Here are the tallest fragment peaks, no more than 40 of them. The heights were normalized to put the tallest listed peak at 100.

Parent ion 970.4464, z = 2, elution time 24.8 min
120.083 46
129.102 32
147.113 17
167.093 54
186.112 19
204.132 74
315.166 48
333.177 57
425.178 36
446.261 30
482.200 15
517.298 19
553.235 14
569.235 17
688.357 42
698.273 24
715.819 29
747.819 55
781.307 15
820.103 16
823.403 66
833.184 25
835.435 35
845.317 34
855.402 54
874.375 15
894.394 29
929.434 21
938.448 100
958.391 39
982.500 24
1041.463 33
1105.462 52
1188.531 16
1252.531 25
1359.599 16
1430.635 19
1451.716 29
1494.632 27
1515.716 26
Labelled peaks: 147.113 is y1 +K; 204.132 is y2 +G; 333.177 is y3 +E; 446.261 is y4 +I; 517.298 is y5 +A; 688.357 is y7 +GN; 835.435 is y8 +F; 982.500 is y9 +F; 1515.716 is y14; 855.402 is y15++ +H(+57.02); 425.178 is b3 +TEH(+57.02); 482.200 is b4 +G; 569.235 is b5 +S; 698.273 is b6 +E; 845.317 is b7 +M(+15.99); 958.391 is b8 +L; 1105.462 is b9 +F; 553.235 is b9++; 1252.531 is b10 +F; 1494.632 is b13 +GNA; 747.819 is b13++; 129.102 is y1-H2O; 315.166 is y3-H2O; 1451.716 is y14-CH4SO; 823.403 is y15-CH4SO++; 781.307 is b7-CH4SO; 894.394 is b8-CH4SO; 1041.463 is b9-CH4SO; 1188.531 is b10-CH4SO; 1359.599 is b12-CH4SO; 1430.635 is b13-CH4SO; 938.448 is precursor-CH4SO++
Plausible peptides:
#1 TEH(+57.02)GSEM(+15.99)LFFGNAIEGK | moderate
Precursor neutral mass: 1938.878 Da

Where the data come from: Species: Homo sapiens. Sample details: material: amniotic fluid. Digested with trypsin. The experiment used Orbitrap Exploris 480 as its mass spectrometer.